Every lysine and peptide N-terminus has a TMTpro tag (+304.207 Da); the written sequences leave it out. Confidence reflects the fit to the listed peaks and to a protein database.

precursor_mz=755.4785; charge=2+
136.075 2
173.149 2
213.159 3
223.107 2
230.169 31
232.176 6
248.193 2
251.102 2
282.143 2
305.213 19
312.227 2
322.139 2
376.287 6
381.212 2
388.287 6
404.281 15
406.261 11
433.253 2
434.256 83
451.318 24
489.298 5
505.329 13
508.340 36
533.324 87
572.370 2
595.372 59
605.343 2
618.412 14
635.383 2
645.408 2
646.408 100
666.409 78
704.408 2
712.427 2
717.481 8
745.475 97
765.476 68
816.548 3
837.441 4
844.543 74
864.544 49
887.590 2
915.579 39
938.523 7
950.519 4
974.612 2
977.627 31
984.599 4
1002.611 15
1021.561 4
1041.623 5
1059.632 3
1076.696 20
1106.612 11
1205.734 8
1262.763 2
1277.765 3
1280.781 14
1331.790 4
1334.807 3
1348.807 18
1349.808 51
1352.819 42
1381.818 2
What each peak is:
ion	m/z
internal VI	213.159
whole tag	305.213
internal VIV	312.227
a1+	406.261
b1+	434.256
y1+	451.318
a2+	505.329
y2+	508.340
b2+	533.324
y3+	595.372
a3+	618.412
b3+	646.408
y4+	666.409
a4+	717.481
b4+	745.475
y5+	765.476
a5+	816.548
b5+	844.543
y6+	864.544
a6+	887.590
b6+	915.579
a7+	974.612
y7+	977.627
b7-H2O+	984.599
b7+	1002.611
b8-H2O+	1041.623
b8+	1059.632
y8+	1076.696
Sequences that fit: {"EVIVVASGK": 0.99}
Modified residues: only the fixed ones | Chemical formula: C56[13C]14H122N12[15N]4O19 | Calculated mass: 1508.9423 Da | Mass error: +0.1 ppm | Matched intensity: 78% | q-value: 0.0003 | Order taken from the database: none

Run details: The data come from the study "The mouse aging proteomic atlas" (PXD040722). The sample under study is from Mus musculus. The protease here was trypsin. Mass spectrometer used: Orbitrap Fusion Lumos.